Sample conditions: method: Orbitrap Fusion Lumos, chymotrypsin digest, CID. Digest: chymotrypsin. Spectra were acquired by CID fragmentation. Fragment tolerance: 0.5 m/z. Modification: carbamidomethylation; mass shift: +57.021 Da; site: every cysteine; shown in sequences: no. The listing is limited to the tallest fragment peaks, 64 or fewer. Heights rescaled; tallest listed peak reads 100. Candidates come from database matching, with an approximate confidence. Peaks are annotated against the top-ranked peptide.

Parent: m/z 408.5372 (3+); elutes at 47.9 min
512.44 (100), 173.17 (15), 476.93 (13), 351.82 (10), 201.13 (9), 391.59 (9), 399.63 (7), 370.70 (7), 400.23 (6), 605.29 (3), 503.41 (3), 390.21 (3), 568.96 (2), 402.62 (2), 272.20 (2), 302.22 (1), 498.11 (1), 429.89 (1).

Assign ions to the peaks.
173.17 → a2
201.13 → b2
272.20 → b3
399.63 → y6(2+)
476.93 → y8(2+)
503.41 → y9-H2O(2+)
512.44 → y9(2+)

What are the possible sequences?
SLAPGAHTHWF
ID confidence: 99%
Other possibilities: -

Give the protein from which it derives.
Protocadherin-16 (DCHS1, Q96JQ0), residues 511 to 521.

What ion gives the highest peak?
m/z 512.44 is assigned as y9(2+), that is, the last 9 residues (APGAHTHWF), charge 2+.

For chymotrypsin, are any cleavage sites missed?
2 (after L2 and W10).